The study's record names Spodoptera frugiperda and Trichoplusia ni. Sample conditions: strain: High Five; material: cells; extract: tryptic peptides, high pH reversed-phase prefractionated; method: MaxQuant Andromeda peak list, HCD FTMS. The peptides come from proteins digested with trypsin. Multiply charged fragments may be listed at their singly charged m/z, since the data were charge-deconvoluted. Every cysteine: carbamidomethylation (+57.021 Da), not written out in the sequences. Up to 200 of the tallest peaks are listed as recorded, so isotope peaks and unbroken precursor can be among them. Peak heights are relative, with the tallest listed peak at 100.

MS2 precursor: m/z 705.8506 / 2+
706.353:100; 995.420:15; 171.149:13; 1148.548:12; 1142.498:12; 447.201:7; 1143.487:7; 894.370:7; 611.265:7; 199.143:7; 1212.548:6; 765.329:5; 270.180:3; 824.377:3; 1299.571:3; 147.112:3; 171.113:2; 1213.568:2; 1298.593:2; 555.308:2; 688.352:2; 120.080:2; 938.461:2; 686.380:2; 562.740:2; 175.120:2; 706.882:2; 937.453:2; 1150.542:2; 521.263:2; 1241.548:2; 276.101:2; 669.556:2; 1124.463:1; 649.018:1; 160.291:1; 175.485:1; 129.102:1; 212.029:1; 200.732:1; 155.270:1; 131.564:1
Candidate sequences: {"VVAGM[+15.9949]LNVYDADK": "99%"}
Modifications: oxidation on M5
Molecular formula: C61H99N15O21S
Calculated mass: 1409.6861 Da
Matched intensity: 23%
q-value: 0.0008
Observed mass: 1409.687 Da
Stretches of unproven order: G4-M5, N7-V8, Y9-D12
Fragment ions:
| m/z | ion |
|---|---|
| 171.149 | a(2) |
| 1148.548 | y(11)-CH4SO |
| 611.265 | y(5) |
| 199.143 | b(2) |
| 1212.548 | y(11) |
| 270.180 | b(3) |
| 824.377 | y(7) |
| 147.112 | y(1) |
| 938.461 | y(8) isotope |
| 937.453 | y(8) |
| 276.101 | int(AGM[+15.9949]) |
| 129.102 | y(1)-H2O |